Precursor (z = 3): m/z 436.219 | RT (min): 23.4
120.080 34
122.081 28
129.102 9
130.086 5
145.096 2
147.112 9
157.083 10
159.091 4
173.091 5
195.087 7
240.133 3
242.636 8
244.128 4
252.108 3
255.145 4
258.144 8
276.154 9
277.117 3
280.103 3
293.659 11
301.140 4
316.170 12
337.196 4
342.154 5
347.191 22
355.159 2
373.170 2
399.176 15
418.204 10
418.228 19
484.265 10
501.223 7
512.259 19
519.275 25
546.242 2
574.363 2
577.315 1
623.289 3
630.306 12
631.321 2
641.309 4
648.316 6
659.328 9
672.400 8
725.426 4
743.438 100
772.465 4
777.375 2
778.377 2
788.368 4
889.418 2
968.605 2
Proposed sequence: FGHGIFETAAEK
Confidence: 99%
Modifications: none
Share of listed intensity explained: 50%
Organism: Spironucleus salmonicida
Measured neutral mass: 1305.635 Da
Peak annotations: {"y1": 147.112, "y2": 276.154, "y3": 347.191, "y4": 418.228, "y5": 519.275, "y6": 648.316, "b3": 342.154, "b4": 399.176, "b5": 512.259, "b6": 659.328, "b7": 788.368, "b8": 889.418, "y1-H2O": 129.102, "y1-NH3": 130.086, "y2-H2O": 258.144, "y6-H2O": 630.306, "y7-H2O": 777.375, "a5": 484.265, "TA-CO internal": 145.096, "TA internal": 173.091, "GH internal": 195.087, "TAA internal": 244.128, "GHG internal": 252.108, "FE internal": 277.117, "ETAA internal": 373.170, "imm. F": 120.080}

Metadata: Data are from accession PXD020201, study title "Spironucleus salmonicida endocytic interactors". The sample analysed here came from Spironucleus salmonicida. The sample: extract: native anti-HA co-immunoprecipitation eluate. Digested with trypsin. Analysis was carried out on Orbitrap Fusion Lumos.